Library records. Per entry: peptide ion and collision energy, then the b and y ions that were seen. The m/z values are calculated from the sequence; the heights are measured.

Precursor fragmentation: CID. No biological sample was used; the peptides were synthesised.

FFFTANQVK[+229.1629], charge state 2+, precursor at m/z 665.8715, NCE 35
295.144 120 b2
359.226 30 y4²⁺
376.276 999 y1
442.213 80 b3
445.269 30 y6²⁺
475.344 659 y2
518.803 420 y7²⁺
543.260 80 b4
592.337 30 y8²⁺
603.403 230 y3
614.297 150 b5
717.446 549 y4
728.340 60 b6
788.483 220 y5
856.399 170 b7
889.530 260 y6
955.467 280 b8
1036.599 80 y7

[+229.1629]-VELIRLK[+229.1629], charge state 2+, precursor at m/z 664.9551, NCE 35
329.239 526 b1
376.276 852 y1
379.776 21 y4²⁺
420.779 315 b5²⁺
436.318 894 y5²⁺
458.281 999 b2
477.321 63 b6²⁺
489.360 725 y2
500.839 137 y6²⁺
571.365 526 b3
645.461 305 y3
684.449 347 b4
758.545 315 y4
840.550 526 b5
871.629 736 y5
953.635 379 b6
1000.672 957 y6

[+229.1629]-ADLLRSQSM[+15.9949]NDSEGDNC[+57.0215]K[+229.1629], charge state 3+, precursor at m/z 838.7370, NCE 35
376.276 100 y1
416.234 400 b2
536.306 100 y2
650.349 699 y3
707.792 599 y10²⁺
738.869 999 b11²⁺
765.376 100 y4
798.503 100 b5
815.338 200 y12²⁺
822.398 300 y5
932.931 699 b15²⁺
1038.472 899 y7
1049.988 300 y16²⁺

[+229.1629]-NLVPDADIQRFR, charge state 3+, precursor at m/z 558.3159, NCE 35
175.119 20 y1
322.187 20 y2
344.213 40 b1
360.219 410 y5²⁺
417.733 20 y6²⁺
453.251 999 y7²⁺
457.297 220 b2
606.347 10 y4
608.825 20 y10²⁺
665.367 20 y11²⁺
676.380 40 b10²⁺
719.431 10 y5
749.914 40 b11²⁺
768.445 330 b5
954.509 100 b7

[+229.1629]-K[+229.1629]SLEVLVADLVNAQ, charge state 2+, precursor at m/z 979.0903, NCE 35
332.156 10 y3
431.225 10 y4
544.309 10 y5
587.428 30 b1
614.407 170 b7²⁺
649.926 110 b8²⁺
674.460 20 b2
707.440 999 b9²⁺
730.373 30 y7
763.982 619 b10²⁺
787.544 20 b3
813.516 529 b11²⁺
829.441 30 y8
870.537 619 b12²⁺
906.056 649 b13²⁺
916.587 100 b4
942.525 100 y9
1015.655 100 b5
1041.594 10 y10
1128.739 90 b6
1170.636 20 y11
1227.808 160 b7
1298.845 90 b8
1413.872 90 b9
1526.956 60 b10
1626.024 60 b11

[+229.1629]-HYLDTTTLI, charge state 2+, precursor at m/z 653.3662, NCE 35
245.186 83 y2
430.229 125 b5²⁺
480.753 166 b6²⁺
530.292 83 b2
531.277 999 b7²⁺
587.819 833 b8²⁺
643.377 83 b3
758.403 125 b4
859.451 83 b5
960.499 166 b6
1061.547 250 b7

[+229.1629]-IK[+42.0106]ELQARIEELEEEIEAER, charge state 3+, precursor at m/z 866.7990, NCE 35
343.254 80 b1
375.199 150 y3
378.247 30 b4²⁺
442.276 20 b5²⁺
477.795 30 b6²⁺
504.241 50 y4
513.360 120 b2
555.845 180 b7²⁺
612.387 60 b8²⁺
617.325 190 y5
642.402 290 b3
676.909 330 b9²⁺
688.315 20 y11²⁺
741.430 460 b10²⁺
746.368 170 y6
755.486 150 b4
797.972 180 b11²⁺
822.907 60 y13²⁺
858.426 40 y14²⁺
875.411 140 y7
883.545 140 b5
922.455 40 y15²⁺
927.015 519 b13²⁺
954.582 100 b6
978.997 470 y16²⁺
991.536 999 b14²⁺
1004.453 140 y8
1043.519 70 y17²⁺
1048.078 290 b15²⁺
1110.683 30 b7
1112.599 569 b16²⁺
1117.537 230 y9
1128.571 440 y18²⁺
1148.118 170 b17²⁺
1212.639 440 b18²⁺
1223.767 80 b8
1246.580 160 y10
1352.810 20 b9
1375.622 80 y11
1488.706 80 y12
1594.937 10 b11